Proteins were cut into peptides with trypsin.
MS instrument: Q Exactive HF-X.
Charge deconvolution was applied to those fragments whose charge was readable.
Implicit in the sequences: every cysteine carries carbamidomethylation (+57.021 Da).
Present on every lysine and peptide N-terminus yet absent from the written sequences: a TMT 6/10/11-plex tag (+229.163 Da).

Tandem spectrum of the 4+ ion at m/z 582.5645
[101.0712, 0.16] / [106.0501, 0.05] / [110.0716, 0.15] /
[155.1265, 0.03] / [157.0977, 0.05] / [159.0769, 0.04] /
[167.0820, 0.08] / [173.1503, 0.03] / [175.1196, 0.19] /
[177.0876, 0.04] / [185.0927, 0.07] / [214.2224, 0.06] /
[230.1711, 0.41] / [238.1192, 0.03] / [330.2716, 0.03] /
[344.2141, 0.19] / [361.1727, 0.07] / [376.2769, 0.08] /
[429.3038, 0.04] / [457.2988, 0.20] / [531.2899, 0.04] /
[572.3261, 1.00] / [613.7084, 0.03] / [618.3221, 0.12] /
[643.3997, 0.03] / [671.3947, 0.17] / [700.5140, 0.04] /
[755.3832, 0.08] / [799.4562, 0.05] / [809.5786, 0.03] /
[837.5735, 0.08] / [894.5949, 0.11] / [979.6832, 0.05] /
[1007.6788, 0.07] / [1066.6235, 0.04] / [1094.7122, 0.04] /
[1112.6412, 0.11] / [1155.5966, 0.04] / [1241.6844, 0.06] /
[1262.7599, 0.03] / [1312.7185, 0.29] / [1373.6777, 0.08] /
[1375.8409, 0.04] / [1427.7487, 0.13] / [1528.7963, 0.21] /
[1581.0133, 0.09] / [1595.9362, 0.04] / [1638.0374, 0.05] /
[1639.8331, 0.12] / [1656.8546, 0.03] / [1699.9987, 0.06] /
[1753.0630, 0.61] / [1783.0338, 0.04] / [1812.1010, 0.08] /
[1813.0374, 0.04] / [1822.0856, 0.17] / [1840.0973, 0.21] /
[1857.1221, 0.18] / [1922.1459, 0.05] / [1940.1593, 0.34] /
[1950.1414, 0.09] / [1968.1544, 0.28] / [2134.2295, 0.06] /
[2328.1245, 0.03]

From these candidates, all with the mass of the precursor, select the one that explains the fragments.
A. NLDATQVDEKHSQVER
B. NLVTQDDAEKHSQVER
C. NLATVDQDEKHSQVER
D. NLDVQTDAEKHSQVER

D = NLDVQTDAEKHSQVER.

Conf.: confident
Ion assignments: 101.0712 -> immonium Q, 110.0716 -> immonium H, 175.1196 -> y1, 230.1711 -> whole tag, 344.2141 -> b1, 429.3038 -> a2, 457.2988 -> b2, 531.2899 -> y4, 572.3261 -> b3, 618.3221 -> y5, 643.3997 -> a4, 671.3947 -> b4, 755.3832 -> y6, 799.4562 -> b5, 1112.6412 -> y7, 1241.6844 -> y8, 1312.7185 -> y9, 1427.7487 -> y10, 1528.7963 -> y11, 1639.8331 -> y12-NH3, 1656.8546 -> y12